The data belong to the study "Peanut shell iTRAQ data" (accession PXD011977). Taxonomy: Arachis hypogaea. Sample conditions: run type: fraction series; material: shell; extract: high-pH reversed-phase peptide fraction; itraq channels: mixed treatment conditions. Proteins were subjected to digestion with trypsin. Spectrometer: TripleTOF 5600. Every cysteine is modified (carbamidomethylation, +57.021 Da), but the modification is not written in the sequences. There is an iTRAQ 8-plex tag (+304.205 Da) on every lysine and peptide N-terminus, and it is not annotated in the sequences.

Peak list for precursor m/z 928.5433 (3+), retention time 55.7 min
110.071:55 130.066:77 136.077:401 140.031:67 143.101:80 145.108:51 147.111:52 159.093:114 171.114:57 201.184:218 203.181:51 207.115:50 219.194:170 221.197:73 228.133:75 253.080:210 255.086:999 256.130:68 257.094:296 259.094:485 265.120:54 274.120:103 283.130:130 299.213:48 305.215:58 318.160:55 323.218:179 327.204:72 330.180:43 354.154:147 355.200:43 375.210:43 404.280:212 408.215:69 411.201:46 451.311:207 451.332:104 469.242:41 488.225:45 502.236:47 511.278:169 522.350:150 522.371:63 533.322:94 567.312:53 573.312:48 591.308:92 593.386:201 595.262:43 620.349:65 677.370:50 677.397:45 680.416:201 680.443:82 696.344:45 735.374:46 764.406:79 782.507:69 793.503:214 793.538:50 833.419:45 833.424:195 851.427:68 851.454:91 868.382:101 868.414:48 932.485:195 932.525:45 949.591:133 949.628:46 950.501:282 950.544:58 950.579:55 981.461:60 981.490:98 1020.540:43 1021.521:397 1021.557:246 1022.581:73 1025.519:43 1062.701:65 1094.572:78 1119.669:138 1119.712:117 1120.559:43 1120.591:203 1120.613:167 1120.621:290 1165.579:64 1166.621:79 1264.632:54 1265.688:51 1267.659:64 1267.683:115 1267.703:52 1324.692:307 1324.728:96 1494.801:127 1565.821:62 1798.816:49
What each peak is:
228.133,int GLG
404.280,b1
451.311,y1
522.350,y2
533.322,b2
593.386,y3
620.349,b3
677.370,b4
680.416,y4
764.406,b5
793.503,y5
833.424,b6-H2O
851.454,b6
932.485,b7-H2O
949.591,y7
950.501,b7
1021.557,b8
1119.712,y9
1120.613,b9
1267.683,b10
1324.692,b11
1494.801,b13
1565.821,b14
Best hit: VESGSSVAVFGLGAVGLGVISAAK
Probability correct: 0.99
Next best: none in contention
PTMs: only the fixed ones; Explained intensity: 30%; Bonds covered: 20 of 23; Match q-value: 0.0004; Stretches of unproven order: L12-G13, G16-L17, G18-V19